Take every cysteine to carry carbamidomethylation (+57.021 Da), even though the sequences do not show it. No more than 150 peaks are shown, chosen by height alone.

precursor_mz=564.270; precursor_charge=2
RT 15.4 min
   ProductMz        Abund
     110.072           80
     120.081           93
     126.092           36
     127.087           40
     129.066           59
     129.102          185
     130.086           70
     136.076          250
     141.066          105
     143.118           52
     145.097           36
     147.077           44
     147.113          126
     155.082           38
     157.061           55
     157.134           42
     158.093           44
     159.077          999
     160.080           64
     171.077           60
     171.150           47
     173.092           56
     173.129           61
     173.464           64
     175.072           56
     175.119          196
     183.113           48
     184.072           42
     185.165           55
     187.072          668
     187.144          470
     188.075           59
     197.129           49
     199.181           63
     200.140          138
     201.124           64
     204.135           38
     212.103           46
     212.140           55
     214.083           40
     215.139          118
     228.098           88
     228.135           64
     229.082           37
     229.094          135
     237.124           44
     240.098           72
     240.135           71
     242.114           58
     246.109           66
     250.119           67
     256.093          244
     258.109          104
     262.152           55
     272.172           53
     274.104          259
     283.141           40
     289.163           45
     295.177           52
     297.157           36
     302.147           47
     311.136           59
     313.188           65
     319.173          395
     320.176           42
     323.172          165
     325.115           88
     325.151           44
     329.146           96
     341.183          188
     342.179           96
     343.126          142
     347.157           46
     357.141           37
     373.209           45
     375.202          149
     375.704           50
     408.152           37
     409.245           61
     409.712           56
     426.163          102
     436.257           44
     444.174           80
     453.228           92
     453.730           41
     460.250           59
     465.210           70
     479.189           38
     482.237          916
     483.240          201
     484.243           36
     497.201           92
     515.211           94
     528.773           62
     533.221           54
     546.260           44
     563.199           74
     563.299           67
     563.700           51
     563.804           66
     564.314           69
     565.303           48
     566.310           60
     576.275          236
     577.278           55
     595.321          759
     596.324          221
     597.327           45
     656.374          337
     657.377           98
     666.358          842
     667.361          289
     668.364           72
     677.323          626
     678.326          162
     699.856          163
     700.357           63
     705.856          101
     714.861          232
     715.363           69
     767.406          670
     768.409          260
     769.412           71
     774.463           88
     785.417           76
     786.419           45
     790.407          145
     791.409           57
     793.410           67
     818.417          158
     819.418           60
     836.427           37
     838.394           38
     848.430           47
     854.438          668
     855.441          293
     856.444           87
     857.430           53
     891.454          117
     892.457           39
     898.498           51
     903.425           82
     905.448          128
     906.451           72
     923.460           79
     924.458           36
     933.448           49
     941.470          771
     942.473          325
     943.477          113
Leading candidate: DASSTAIYGSR
How sure: near certain
Mods: none
Molecular formula: C46H74N14O19
Monoisotopic mass: 1126.5255 Da
Share of listed intensity explained: 56%
Cleavages seen: 9 of 10
Residues the ladder does not order: D1-A2
Fragment ions:
- 175.12: y1
- 262.15: y2
- 319.17: y3
- 482.24: y4
- 595.32: y5
- 666.36: y6
- 767.41: y7
- 854.44: y8
- 941.47: y9
- 187.07: b2
- 274.10: b3
- 533.22: b6
- 158.09: y1-NH3
- 302.15: y3-NH3
- 465.21: y4-NH3
- 289.16: y5-H2O++
- 375.20: y7-H2O++
- 836.43: y8-H2O
- 923.46: y9-H2O
- 256.09: b3-H2O
- 343.13: b4-H2O
- 444.17: b5-H2O
- 515.21: b6-H2O
- 159.08: a2
- 246.11: a3
- 145.10: internal-TA-CO
- 147.08: internal-SS-CO
- 155.08: internal-TA-H2O
- 157.06: internal-SS-H2O
- 173.09: internal-TA
- 175.07: internal-SS
- 347.16: internal-ASST
- 373.21: internal-STAI
- 136.08: imm Y
- 160.08: a2 isotope
- 188.08: b2 isotope
- 320.18: y3 isotope
- 375.70: y7-H2O++ isotope
- 483.24: y4 isotope
- 484.24: y4 2nd isotope
- 596.32: y5 isotope
- 597.33: y5 2nd isotope
- 667.36: y6 isotope
- 668.36: y6 2nd isotope
- 768.41: y7 isotope
- 769.41: y7 2nd isotope
- 855.44: y8 isotope
- 856.44: y8 2nd isotope
- 924.46: y9-H2O isotope
- 942.47: y9 isotope
- 943.48: y9 2nd isotope

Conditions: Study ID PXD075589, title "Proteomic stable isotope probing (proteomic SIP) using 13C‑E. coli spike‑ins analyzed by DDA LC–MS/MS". Fecal and culture pellets lysed in SDS/DTT with sonication, TCA/acetone precipitation, urea resolubilisation, iodoacetamide alkylation, FASP trypsin digestion, desalting; spike-in mixes analysed by nanoLC-MS/MS (XSelect CSH C18) on Orbitrap Fusion in DDA mode. Conditions of this sample: organism: mouse gut microbiome with Escherichia coli spike-in; material: feces peptides spiked with E. coli peptides; treatment: 13C-labeled E. coli peptide spike-in; dose: 2 atom% 13C. Digestion: trypsin. Instrument = Orbitrap Fusion; fragmentation = HCD.